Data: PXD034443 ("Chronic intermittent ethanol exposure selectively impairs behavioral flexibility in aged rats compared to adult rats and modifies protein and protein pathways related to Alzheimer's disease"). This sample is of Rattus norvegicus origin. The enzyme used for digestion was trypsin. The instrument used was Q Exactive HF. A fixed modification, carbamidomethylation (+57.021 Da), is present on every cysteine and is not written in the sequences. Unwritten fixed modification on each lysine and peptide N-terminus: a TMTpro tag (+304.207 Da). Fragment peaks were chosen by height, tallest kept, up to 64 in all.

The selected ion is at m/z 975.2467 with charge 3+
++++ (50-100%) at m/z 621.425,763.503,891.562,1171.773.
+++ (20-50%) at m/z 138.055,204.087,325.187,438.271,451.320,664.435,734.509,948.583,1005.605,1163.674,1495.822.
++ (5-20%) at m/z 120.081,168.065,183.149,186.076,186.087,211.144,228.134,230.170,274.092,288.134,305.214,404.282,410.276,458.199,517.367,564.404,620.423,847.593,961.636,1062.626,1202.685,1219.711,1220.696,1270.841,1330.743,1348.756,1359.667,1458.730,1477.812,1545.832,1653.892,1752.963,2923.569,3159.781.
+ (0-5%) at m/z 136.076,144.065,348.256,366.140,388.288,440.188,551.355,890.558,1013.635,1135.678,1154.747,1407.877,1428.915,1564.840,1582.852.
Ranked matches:
  VIFVQGGGTGQFSAVPLNLIGLK (almost certain, 99%)
Modifications: only the fixed ones | Precursor mass error: -0.3 ppm | Bond coverage: 21 of 22 | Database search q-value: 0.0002 | Neutral mass: 2922.718 Da
Peaks accounted for:
- Imm-F, 120.081
- int(PL-CO), 183.149
- int(QG), 186.087
- int(PL), 211.144
- int(VQ), 228.134
- whole tag, 305.214
- int(PLN), 325.187
- b1, 404.282
- int(PLNL), 438.271
- y1, 451.320
- b2, 517.367
- int(PLNLI), 551.355
- y2, 564.404
- y3, 621.425
- b3, 664.435
- y4, 734.509
- b4, 763.503
- y5, 847.593
- b5, 891.562
- b6, 948.583
- y6, 961.636
- b7, 1005.605
- b8, 1062.626
- a9, 1135.678
- y8-NH3, 1154.747
- b9, 1163.674
- y8, 1171.773
- b10-H2O, 1202.685
- b10, 1220.696
- y9, 1270.841
- b11-H2O, 1330.743
- b11, 1348.756
- y11, 1428.915
- b12-H2O, 1477.812
- b12, 1495.822
- b13-H2O, 1564.840
- b13, 1582.852
- b14, 1653.892
- b15, 1752.963